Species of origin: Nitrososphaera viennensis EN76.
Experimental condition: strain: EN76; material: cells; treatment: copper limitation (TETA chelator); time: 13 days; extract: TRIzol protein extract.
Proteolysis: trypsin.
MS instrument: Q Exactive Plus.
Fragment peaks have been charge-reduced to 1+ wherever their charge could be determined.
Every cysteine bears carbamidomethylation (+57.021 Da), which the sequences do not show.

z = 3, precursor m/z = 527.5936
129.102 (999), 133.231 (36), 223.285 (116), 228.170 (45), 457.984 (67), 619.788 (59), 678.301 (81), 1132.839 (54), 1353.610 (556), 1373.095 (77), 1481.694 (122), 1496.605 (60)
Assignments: 619.79 [y10^2] | 1353.61 [y11] | 1481.69 [y12] | 228.17 [b2]
What it could be:
1) VKDISMFGDRCPR (probable)
Formula: C66H109N21O20S2; Mass error: -0.6 ppm; Share of listed intensity explained: 34%; Bonds covered: 3 of 12; Source protein: Transcription initiation factor IIB (tfb1, A0A060HC45); Protein positions: 2-14; Taxon: Nitrososphaera viennensis; Neutral mass: 1579.759 Da; Residues whose order the peaks leave open: I4-R13